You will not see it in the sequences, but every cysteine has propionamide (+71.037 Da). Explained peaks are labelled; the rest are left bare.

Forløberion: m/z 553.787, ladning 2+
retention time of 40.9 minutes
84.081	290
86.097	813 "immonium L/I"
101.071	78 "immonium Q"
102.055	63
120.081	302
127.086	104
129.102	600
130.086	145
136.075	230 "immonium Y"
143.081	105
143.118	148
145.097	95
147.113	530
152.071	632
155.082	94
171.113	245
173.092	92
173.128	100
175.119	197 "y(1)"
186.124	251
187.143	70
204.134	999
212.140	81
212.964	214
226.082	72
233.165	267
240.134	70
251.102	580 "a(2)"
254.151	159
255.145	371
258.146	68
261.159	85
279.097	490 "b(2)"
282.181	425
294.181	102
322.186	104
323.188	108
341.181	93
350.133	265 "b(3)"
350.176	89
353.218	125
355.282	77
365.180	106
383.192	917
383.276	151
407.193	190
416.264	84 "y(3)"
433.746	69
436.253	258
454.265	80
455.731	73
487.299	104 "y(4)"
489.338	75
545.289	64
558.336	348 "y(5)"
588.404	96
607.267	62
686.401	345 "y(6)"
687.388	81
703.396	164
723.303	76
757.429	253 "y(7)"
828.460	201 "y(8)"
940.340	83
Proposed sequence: DYAAQAAQLR (probable)
Calculated mass: 1105.5516 Da
Intensity explained: 29%
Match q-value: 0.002
Protein: Heme-binding protein 1 (HEBP1, Q148C9)
Residues: 143-152
Observed mass: 1105.559 Da
Order taken from the database: D1-Y2, Q8-L9

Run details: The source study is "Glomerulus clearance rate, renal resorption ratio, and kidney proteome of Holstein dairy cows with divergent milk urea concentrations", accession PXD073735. The origin of the sample is Bos taurus. The study asks why Holstein dairy cows with high milk urea concentrations have lower renal clearance of urea, uric acid and creatinine. It compares renal clearance and the kidney cortex and medulla proteome of 9 high-milk-urea cows with 9 low-milk-urea cows kept on the same diet. Sample details: strain: German Holstein; material: kidney cortex and medulla; medium: total mixed ration, 15% crude protein. Proteolytic enzyme: trypsin. For these measurements the instrument was Q Exactive HF.